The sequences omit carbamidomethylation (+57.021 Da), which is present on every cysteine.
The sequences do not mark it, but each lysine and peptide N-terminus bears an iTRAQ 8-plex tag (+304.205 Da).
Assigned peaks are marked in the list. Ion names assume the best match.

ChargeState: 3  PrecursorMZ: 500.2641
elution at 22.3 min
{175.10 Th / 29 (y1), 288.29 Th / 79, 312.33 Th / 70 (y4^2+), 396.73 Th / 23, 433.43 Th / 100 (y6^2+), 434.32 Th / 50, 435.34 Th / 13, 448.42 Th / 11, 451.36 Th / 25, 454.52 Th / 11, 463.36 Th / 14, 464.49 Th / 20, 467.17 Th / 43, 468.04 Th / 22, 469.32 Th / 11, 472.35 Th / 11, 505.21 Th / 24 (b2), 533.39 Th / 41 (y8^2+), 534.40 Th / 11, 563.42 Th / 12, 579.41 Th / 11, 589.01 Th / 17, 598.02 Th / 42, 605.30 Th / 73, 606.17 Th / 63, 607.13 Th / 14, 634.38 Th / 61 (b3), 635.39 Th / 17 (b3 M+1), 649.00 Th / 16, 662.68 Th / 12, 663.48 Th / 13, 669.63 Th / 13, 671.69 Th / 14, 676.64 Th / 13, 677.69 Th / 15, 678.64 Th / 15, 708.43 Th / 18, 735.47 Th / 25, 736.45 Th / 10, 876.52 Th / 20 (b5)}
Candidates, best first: {"EAEIEYRER": "99%"}
Modified residues: only the fixed ones; Chemical formula: C57[13C]7H103N18[15N]O22; Explained intensity: 33%; Bond coverage: 5 of 8; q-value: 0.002; Protein match: Proton-coupled zinc antiporter SLC30A9, mitochondrial (Slc30a9, A0A8I5ZUD8); Location: 195-203; Residues the ladder does not order: I4-E5, Y6-E8

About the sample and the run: Sampled organism(s): Rattus rattus. Sample details: material: INS-1E insulinoma cells; strain: INS-1E. Digestion was done with trypsin. The spectra come from LTQ Orbitrap Velos, and fragmentation was by CID. Fragment masses are of low resolution, good to about 0.5 m/z.